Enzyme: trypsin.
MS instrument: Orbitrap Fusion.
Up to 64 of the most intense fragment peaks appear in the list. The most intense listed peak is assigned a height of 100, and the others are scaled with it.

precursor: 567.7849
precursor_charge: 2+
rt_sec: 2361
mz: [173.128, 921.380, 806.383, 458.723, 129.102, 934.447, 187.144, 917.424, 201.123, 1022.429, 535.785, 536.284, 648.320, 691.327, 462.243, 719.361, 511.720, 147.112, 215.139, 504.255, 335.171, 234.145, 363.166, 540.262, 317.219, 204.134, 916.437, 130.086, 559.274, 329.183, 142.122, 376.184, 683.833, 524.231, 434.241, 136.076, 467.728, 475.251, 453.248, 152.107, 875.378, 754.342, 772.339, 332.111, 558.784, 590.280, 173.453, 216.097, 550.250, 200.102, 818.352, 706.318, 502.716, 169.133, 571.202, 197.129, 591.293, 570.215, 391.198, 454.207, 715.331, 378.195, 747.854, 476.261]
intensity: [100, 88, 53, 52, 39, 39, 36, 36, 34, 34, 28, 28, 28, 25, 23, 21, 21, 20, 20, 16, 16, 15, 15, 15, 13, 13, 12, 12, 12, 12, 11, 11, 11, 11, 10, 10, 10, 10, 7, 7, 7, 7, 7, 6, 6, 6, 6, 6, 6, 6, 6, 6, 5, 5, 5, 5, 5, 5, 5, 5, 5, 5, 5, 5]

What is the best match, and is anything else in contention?
#1 TVQSAGEDISK [confident]

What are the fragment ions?
173.128 is a2, 806.383 is y8, 458.723 is y9-18^2+, 129.102 is y1-18, 934.447 is y9, 917.424 is y9-17, 201.123 is b2, 648.320 is y6, 719.361 is y7, 147.112 is y1, 234.145 is y2, 916.437 is y9-18, 130.086 is y1-17, 559.274 is precursor-17^2+, 329.183 is b3, 467.728 is y9^2+, 558.784 is precursor-18^2+, 216.097 is internal QS, 591.293 is y5

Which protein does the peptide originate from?
protein adenylyltransferase (CLOSTASPAR_03713, C0D372, [Clostridium] asparagiforme), residues 285 to 295.

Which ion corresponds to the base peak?
Assignment for m/z 173.128: a2, i.e. the first 2 residues (TV), charge 1+, minus CO.